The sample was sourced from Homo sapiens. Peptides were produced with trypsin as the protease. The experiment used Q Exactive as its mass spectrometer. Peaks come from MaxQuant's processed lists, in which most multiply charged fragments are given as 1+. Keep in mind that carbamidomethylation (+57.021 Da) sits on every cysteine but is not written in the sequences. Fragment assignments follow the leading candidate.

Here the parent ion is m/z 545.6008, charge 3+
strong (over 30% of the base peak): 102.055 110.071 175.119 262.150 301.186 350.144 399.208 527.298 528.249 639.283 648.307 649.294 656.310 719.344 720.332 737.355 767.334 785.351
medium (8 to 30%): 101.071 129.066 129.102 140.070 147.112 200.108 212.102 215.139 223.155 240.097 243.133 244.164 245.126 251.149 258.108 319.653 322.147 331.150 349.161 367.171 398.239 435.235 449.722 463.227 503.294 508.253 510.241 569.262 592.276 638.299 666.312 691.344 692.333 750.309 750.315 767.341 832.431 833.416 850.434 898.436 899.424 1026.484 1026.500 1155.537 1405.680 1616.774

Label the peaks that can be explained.
175.119 (y1); 262.150 (y2); 399.208 (y3); 200.108 (y3(2+)); 528.249 (y4); 656.310 (y5); 785.351 (y6); 898.436 (y7); 449.722 (y7(2+)); 1026.500 (y9); 1155.537 (y10); 1405.680 (y12); 367.171 (b3); 737.355 (b7); 850.434 (b8); 245.126 (y2-NH3); 510.241 (y4-H2O); 638.299 (y5-H2O); 639.283 (y5-NH3); 319.653 (y5-H2O(2+)); 767.341 (y6-H2O); 569.262 (y10-H2O(2+)); 212.102 (b2-H2O); 349.161 (b3-H2O); 350.144 (b3-NH3); 463.227 (b4-NH3); 592.276 (b5-NH3); 648.307 (b6-H2O); 649.294 (b6-NH3); 719.344 (b7-H2O); 720.332 (b7-NH3); 832.431 (b8-H2O); 833.416 (b8-NH3); 101.071 (a1); 129.066 (int(GA)); 215.139 (int(LE-CO)); 223.155 (int(HL-CO)); 240.097 (int(EQ-H2O)); 243.133 (int(LE)); 251.149 (int(HL)); 258.108 (int(EQ)); 102.055 (immonium E); 110.071 (immonium H)

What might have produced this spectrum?
QTHLEGALEQEHSR
Confidence: 0.99
Other candidates: none close

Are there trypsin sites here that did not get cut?
No.

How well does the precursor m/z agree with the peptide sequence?
Against the calculated m/z of 545.6009, the error is -0.2 ppm.

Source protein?
Multimerin-1 (MMRN1, Q13201), residues 485 to 498.

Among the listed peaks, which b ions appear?
b3, b7 and b8.